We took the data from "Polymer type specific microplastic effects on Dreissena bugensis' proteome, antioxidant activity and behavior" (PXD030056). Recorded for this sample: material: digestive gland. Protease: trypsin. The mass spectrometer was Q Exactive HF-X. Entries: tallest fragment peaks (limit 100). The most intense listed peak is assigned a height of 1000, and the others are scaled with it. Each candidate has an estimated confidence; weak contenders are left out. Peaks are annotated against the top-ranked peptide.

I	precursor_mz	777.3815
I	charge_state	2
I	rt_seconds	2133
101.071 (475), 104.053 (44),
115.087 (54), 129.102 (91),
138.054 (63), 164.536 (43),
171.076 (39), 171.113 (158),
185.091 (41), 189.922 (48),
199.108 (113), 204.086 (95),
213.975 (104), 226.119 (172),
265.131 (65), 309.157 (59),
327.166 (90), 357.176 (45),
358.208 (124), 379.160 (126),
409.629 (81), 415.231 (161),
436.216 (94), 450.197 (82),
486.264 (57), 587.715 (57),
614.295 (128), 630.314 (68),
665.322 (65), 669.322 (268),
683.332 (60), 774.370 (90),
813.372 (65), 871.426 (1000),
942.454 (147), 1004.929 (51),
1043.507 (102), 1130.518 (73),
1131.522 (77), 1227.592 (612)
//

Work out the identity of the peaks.
imm Q at 101.071 | y1-H2O at 129.102 | a2 at 171.113 | internal-PS at 185.091 | b2 at 199.108 | internal-PQ at 226.119 | b3-H2O at 309.157 | b3 at 327.166 | internal-PSTA at 357.176 | y4 at 358.208 | y5 at 415.231 | y11^2+ at 436.216 | y6 at 486.264 | y15^2+ at 614.295 | y8 at 630.314 | b7-H2O at 665.322 | y16-H2O^2+ at 669.322 | b7 at 683.332 | y10 at 774.370 | y11 at 871.426 | y12 at 942.454 | y13 at 1043.507 | y15 at 1227.592

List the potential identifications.
TPQPSTAPGSGSAGPGGK (confidence 99%)

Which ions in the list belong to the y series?
y4, y5, y6, y8, y10, y11, y12, y13 and y15.